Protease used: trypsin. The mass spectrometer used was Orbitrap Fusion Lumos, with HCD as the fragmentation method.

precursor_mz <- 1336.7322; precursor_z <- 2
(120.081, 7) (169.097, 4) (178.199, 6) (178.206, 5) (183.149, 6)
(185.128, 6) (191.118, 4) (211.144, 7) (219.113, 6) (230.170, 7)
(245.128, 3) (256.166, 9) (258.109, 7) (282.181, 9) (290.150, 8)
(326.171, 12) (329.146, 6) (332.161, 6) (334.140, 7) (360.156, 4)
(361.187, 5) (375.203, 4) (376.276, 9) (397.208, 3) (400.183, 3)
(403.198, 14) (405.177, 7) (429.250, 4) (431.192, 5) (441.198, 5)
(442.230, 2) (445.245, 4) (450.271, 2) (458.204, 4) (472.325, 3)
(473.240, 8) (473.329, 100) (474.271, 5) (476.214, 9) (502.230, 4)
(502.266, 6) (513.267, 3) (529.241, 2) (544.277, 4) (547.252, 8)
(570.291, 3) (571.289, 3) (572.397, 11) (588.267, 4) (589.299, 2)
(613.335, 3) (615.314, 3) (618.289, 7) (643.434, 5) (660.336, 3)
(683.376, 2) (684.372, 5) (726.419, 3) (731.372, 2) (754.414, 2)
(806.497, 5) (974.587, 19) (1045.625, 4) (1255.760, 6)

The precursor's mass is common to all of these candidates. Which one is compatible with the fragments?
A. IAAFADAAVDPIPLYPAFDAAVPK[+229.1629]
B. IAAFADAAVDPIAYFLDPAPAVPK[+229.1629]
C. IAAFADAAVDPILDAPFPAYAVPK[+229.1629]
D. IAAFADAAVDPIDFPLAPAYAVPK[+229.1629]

The answer is D, IAAFADAAVDPIDFPLAPAYAVPK[+229.1629].

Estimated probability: 0.99
Explained peaks:
ion	m/z
y(2)	473.329
y(7)	974.587
APAY internal	403.198
DPI internal	326.171
y(3)	572.397
PLA internal	282.181
b(3)	256.166
y(1)	376.276
AAF internal	290.150
PIDF internal	473.240
AFAD internal	405.177
PI internal	211.144
ADA internal	258.109
whole tag	230.170
FAD internal	334.140
immonium F	120.081
PI-CO internal	183.149
PAY internal	332.161
y(10)	1255.760
ADAA internal	329.146
PAYAV internal	502.266
AF internal	219.113
b(2)	185.128
y(4)	643.434
AAFA internal	361.187
DPID internal	441.198
b(5)	474.271
y(5)	806.497
AP internal	169.097
AF-CO internal	191.118
y(8)	1045.625
FPLA internal	429.250
DFP internal	360.156
b(7)	660.336
b(6)-H2O	571.289
FP internal	245.128
PLAPAY internal	613.335
PIDFP internal	570.291
PIDFPL internal	683.376
b(8)	731.372
b(6)	589.299
PLAPA internal	450.271